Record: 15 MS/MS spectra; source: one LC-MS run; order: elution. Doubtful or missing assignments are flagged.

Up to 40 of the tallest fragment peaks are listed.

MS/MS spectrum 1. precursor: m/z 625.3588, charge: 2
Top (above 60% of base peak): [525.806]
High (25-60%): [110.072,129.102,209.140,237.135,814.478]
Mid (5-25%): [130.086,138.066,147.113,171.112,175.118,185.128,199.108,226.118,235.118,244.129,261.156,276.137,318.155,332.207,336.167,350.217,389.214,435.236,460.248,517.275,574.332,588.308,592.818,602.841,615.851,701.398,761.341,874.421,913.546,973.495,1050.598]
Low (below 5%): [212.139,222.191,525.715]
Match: TPHVLLAGAGANK via the M+1 peak
Conf.: confident
Runners-up: none in contention
Neutral mass: 1248.703 Da (M+1 peak)
Interpreted peaks:
147.113: y1
261.156: y2
389.214: y4
460.248: y5
517.275: y6
588.308: y7
701.398: y8
814.478: y9
913.546: y10
1050.598: y11
525.806: y11++
574.332: y12++
199.108: b2
336.167: b3
435.236: b4
129.102: y1-H2O
130.086: y1-NH3
244.129: y2-NH3
318.155: b3-H2O
171.112: a2
615.851: precursor-H2O++
185.128: internal LA
209.140: internal HV-CO
235.118: internal PH
237.135: internal HV
350.217: internal HVL
110.072: imm(H)

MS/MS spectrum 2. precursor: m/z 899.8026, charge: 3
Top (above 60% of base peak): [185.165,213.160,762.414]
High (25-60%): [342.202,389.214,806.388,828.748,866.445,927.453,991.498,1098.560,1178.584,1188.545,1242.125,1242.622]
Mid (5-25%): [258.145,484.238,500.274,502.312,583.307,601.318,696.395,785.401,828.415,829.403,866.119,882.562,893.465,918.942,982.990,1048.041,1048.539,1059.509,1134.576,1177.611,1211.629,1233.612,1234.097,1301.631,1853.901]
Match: VLESATIKPVNNQIEC(cam)HPYLNQK via the M+2 peak
Conf.: confident
Runners-up: none in contention
Neutral mass: 2696.386 Da (M+2 peak)
Interpreted peaks:
389.214: y3
762.414: y6
1059.509: y8
1188.545: y9
1301.631: y10
1853.901: y15
927.453: y15++
991.498: y16++
1048.041: y17++
1098.560: y18++
785.401: y20+++
1242.125: y21++
828.415: y21+++
213.160: b2
342.202: b3
500.274: b5
601.318: b6
258.145: y2-NH3
918.942: y15-NH3++
982.990: y16-NH3++
1233.612: y21-NH3++
583.307: b6-H2O
696.395: b7-H2O
185.165: a2
893.465: precursor-NH3+++
828.748: y21+++ isotope
1048.539: y17++ isotope
1242.622: y21++ isotope

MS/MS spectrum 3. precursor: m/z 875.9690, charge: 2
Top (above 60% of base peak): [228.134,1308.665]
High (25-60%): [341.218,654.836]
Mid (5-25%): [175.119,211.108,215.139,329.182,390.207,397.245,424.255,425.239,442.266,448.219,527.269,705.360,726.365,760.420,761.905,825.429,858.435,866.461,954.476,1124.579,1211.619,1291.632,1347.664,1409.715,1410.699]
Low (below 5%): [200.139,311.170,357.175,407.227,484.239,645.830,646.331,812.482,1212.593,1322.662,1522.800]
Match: LNITPSGLEVAQHSQR via the M+1 peak
Conf.: confident
Runners-up: none in contention
Neutral mass: 1749.923 Da (M+1 peak)
Interpreted peaks:
175.119: y1
390.207: y3
527.269: y4
726.365: y6
825.429: y7
954.476: y8
1124.579: y10
1211.619: y11
1308.665: y12
654.836: y12++
1409.715: y13
705.360: y13++
1522.800: y14
761.905: y14++
228.134: b2
341.218: b3
442.266: b4
1291.632: y12-NH3
645.830: y12-H2O++
211.108: b2-NH3
424.255: b4-H2O
425.239: b4-NH3
200.139: a2
866.461: precursor-H2O++
215.139: internal IT
311.170: internal NIT-H2O
329.182: internal NIT
484.239: internal PSGLE
646.331: y12-H2O++ isotope

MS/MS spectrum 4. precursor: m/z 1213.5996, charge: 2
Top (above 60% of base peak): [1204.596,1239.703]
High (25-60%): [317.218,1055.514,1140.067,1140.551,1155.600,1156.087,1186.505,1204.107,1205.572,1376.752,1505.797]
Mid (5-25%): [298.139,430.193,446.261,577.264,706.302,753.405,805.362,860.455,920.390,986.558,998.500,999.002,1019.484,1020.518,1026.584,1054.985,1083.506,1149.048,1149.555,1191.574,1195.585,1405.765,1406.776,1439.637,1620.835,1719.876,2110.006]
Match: DTVNFEVDEHPRPQTTLEGLK via the M+1 peak
Conf.: confident
Runners-up: none in contention
Neutral mass: 2425.185 Da (M+1 peak)
Interpreted peaks:
317.218: y3
446.261: y4
986.558: y9
1239.703: y11
1376.752: y12
1505.797: y13
753.405: y13++
1620.835: y14
1719.876: y15
860.455: y15++
998.500: y17++
1055.514: y18++
1155.600: y20++
430.193: b4
577.264: b5
706.302: b6
805.362: b7
920.390: b8
1186.505: b10
1439.637: b12
1054.985: b18++
1083.506: b19++
1140.067: b20++
298.139: b3-H2O
1204.107: precursor-H2O++
1204.596: precursor-NH3++
999.002: y17++ isotope

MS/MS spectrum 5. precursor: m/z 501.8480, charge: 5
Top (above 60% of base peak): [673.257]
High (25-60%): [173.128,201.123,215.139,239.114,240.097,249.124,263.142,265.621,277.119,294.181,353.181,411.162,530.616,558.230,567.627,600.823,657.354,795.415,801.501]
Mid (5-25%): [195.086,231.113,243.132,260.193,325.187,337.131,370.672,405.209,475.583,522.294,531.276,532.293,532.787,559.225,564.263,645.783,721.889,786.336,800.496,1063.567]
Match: THGDFDLEFEIHGLENKVEFK via the M+1 peak
Conf.: confident
Runners-up: none in contention
Neutral mass: 2504.204 Da (M+1 peak)
Interpreted peaks:
294.181: y2
522.294: y4
1063.567: y9
532.293: y9++
600.823: y10++
657.354: y11++
721.889: y12++
795.415: y13++
530.616: y13+++
239.114: b2
411.162: b4
558.230: b5
673.257: b6
337.131: b6++
786.336: b7
405.209: y3-H2O
195.086: internal HG
215.139: internal LE-CO
243.132: internal LE
249.124: internal EF-CO
277.119: internal EF

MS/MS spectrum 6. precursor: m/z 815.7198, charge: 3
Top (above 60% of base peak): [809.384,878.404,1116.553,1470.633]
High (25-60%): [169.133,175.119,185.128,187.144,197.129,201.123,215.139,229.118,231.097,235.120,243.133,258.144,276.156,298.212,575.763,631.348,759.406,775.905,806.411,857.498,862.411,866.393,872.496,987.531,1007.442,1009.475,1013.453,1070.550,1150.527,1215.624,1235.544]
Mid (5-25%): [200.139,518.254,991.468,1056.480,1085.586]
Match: HPVLSTC(cam)DVWVHFLTC(cam)TDEK via the M+1 peak
Conf.: probable
Runners-up: none in contention
Neutral mass: 2444.138 Da (M+1 peak)
Interpreted peaks:
276.156: y2
866.393: y7
1013.453: y8
1150.527: y9
575.763: y9++
235.120: b2
1009.475: b9
258.144: y2-H2O
991.468: b9-H2O
809.384: precursor-H2O+++

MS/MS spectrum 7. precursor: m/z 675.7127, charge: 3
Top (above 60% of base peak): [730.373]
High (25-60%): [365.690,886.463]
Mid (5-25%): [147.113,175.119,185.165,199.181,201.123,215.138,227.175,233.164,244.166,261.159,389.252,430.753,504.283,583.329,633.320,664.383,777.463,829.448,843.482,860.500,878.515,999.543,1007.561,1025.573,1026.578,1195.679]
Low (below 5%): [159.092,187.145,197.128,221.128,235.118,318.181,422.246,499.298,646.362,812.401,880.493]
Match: QIHATLLTFLGVPEDTIR via the M+1 peak
Conf.: confident
Runners-up: none in contention
Neutral mass: 2024.116 Da (M+1 peak)
Interpreted peaks:
175.119: y1
389.252: y3
504.283: y4
633.320: y5
730.373: y6
365.690: y6++
829.448: y7
886.463: y8
999.543: y9
664.383: b6
777.463: b7
878.515: b8
1025.573: b9
1195.679: b11
812.401: y7-NH3
646.362: b6-H2O
860.500: b8-H2O
430.753: b8-H2O++
1007.561: b9-H2O
187.145: internal TL-CO
197.128: internal VP
199.181: internal LL-CO
215.138: internal TL
227.175: internal LL
233.164: internal FL-CO
261.159: internal FL
318.181: internal FLG
1026.578: b9 isotope

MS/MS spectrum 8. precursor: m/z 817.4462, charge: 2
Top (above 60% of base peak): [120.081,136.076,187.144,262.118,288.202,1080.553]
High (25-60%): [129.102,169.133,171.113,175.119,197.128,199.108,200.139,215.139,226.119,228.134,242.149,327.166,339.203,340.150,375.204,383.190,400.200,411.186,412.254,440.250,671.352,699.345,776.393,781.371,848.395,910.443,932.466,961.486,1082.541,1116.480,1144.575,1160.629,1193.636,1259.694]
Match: TPAGLLGLAIC(cam)YDLR via the M+1 peak
Conf.: confident
Runners-up: none in contention
Neutral mass: 1632.878 Da (M+1 peak)
Interpreted peaks:
175.119: y1
288.202: y2
910.443: y7
1080.553: y9
1193.636: y10
199.108: b2
327.166: b4
440.250: b5
171.113: a2
242.149: a3
412.254: a5
226.119: internal PAG
339.203: internal PAGL
136.076: imm(Y)

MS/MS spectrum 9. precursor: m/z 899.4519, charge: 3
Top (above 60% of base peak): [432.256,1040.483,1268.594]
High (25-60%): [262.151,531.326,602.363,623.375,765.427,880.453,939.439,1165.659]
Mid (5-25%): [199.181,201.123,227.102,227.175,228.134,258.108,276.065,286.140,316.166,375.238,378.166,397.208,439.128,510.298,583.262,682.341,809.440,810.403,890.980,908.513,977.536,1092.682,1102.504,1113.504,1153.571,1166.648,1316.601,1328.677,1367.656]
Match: ILPEGIGEVQEYVDIC(cam)DYAVGLSR via the M+1 peak
Conf.: confident
Runners-up: none in contention
Neutral mass: 2695.334 Da (M+1 peak)
Interpreted peaks:
262.151: y2
375.238: y3
432.256: y4
531.326: y5
602.363: y6
765.427: y7
880.453: y8
1040.483: y9
1153.571: y10
1268.594: y11
1367.656: y12
227.175: b2
510.298: b5
623.375: b6
809.440: b8
908.513: b9
1328.677: b12
199.181: a2
201.123: internal LS
227.102: internal PE
228.134: internal VQ
258.108: internal QE
276.065: internal C(cam)D
286.140: internal GEV
378.166: internal YVD
397.208: internal LPEG
439.128: internal C(cam)DY

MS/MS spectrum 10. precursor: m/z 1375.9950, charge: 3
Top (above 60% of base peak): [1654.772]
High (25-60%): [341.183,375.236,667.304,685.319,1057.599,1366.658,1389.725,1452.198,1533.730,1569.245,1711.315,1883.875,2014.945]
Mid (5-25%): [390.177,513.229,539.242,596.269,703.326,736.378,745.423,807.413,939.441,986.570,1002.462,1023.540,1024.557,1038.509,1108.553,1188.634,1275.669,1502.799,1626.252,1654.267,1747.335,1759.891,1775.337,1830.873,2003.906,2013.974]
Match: TASVSEGAIGNAYSC(cam)LLDVLVSEN(deam)KYDEVVNTFEEATK via the M+2 peak
Conf.: probable
Runners-up: none in contention
Neutral mass: 4124.963 Da (M+2 peak)
Interpreted peaks:
939.441: y8
1038.509: y9
2003.906: y17
1002.462: y17++
1452.198: y25++
1533.730: y26++
1569.245: y27++
1626.252: y28++
1654.772: y29++
1711.315: y30++
1775.337: y32++
703.326: b8
1830.873: y33-H2O++
341.183: b4-H2O
685.319: b8-H2O

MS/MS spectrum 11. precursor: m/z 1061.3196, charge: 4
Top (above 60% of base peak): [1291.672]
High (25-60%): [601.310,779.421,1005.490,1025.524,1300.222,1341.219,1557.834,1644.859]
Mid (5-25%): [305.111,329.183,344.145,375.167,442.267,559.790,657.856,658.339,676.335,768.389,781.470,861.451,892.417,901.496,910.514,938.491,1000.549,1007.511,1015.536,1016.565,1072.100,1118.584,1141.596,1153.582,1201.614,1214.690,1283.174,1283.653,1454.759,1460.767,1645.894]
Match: NLM(ox)STLSELITLNIVPIINTNDAVSPPPQIDEPIGGRPGK via the M+2 peak
Conf.: probable
Runners-up: none in contention
Neutral mass: 4241.249 Da (M+2 peak)
Interpreted peaks:
781.470: y8
910.514: y9
1025.524: y10
1460.767: y14
1557.834: y15
779.421: y15++
1644.859: y16
1291.672: y25++
861.451: y25+++
1341.219: y26++
1454.759: y28++
375.167: b3
676.335: b6
892.417: b8
1005.490: b9
1118.584: b10
1007.511: y10-H2O
1283.174: y25-NH3++
1201.614: b11-H2O
329.183: internal TLN
442.267: internal ITLN

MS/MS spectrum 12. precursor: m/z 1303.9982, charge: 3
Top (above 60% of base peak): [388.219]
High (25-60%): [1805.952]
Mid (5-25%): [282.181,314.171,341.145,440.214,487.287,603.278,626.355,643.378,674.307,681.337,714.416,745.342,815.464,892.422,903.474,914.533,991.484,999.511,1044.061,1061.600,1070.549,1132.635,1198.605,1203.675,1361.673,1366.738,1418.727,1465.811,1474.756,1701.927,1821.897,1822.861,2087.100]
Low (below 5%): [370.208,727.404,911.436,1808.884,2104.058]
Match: LEALAQTSGQAQYIMDTPALPNEVYAAFVTAGVVPGSK via the M+2 peak
Conf.: confident
Runners-up: none in contention
Neutral mass: 3908.973 Da (M+2 peak)
Interpreted peaks:
388.219: y4
487.287: y5
643.378: y7
714.416: y8
815.464: y9
914.533: y10
1061.600: y11
1132.635: y12
1203.675: y13
1366.738: y14
1465.811: y15
1805.952: y18
903.474: y18++
2087.100: y21
1044.061: y21++
314.171: b3
626.355: b6
727.404: b7
999.511: b10
1070.549: b11
1198.605: b12
1361.673: b13
1474.756: b14
370.208: y4-H2O
282.181: internal PAL
341.145: internal PNE
440.214: internal PNEV
603.278: internal PNEVY

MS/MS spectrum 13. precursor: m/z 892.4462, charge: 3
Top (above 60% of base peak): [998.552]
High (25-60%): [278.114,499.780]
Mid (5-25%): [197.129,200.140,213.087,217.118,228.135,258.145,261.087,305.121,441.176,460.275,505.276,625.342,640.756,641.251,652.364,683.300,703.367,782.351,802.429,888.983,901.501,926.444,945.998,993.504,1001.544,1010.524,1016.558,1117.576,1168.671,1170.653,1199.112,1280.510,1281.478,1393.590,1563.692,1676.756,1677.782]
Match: unassigned
Neutral mass: 2674.317 Da

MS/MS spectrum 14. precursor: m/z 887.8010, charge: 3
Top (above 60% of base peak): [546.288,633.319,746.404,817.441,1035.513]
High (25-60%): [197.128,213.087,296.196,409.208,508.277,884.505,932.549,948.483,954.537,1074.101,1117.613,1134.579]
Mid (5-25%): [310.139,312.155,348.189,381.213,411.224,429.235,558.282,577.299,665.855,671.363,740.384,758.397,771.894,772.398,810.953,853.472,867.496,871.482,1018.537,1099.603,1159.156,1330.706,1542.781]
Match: LDLSLESIFVPDPVVSMAISPTNSK via the M+2 peak
Conf.: confident
Runners-up: none in contention
Neutral mass: 2660.381 Da (M+2 peak)
Interpreted peaks:
348.189: y3
546.288: y5
633.319: y6
746.404: y7
817.441: y8
948.483: y9
1035.513: y10
1134.579: y11
1330.706: y13
665.855: y13++
1542.781: y15
771.894: y15++
429.235: b4
671.363: b6
758.397: b7
871.482: b8
1018.537: b9
1117.613: b10
411.224: b4-H2O
740.384: b7-H2O
853.472: b8-H2O
1099.603: b10-H2O
197.128: internal VP
213.087: internal PD
296.196: internal PVV
310.139: internal PDP
312.155: internal VPD
409.208: internal VPDP
508.277: internal PDPVV
772.398: y15++ isotope

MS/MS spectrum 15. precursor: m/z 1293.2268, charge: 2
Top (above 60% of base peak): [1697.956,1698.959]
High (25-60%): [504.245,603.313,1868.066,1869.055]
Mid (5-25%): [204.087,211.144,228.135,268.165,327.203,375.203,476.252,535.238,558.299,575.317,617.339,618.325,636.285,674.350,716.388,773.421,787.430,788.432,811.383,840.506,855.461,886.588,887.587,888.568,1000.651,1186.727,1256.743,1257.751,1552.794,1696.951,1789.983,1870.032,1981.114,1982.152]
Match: VFEAGVIGLPDEVAGELPIAFVVLK via the M+3 peak
Conf.: probable
Runners-up: none in contention
Neutral mass: 2584.439 Da (M+3 peak)
Interpreted peaks:
886.588: y8
1256.743: y12
1696.951: y16
504.245: b5
603.313: b6
716.388: b7
773.421: b8
476.252: a5
575.317: a6
887.587: y8 isotope
1257.751: y12 isotope
1697.956: y16 isotope
1698.959: y16 2nd isotope

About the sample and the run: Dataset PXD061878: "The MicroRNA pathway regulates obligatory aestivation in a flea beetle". Species sampled: Psylliodes chrysocephalus. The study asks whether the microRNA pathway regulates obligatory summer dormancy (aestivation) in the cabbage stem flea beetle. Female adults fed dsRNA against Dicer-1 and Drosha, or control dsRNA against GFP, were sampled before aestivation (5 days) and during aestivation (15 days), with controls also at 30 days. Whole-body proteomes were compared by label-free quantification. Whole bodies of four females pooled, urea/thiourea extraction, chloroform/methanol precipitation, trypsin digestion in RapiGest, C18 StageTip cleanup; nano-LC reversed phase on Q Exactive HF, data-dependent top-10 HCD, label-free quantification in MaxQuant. Protein digestion was performed with trypsin. Peptides were fragmented with HCD.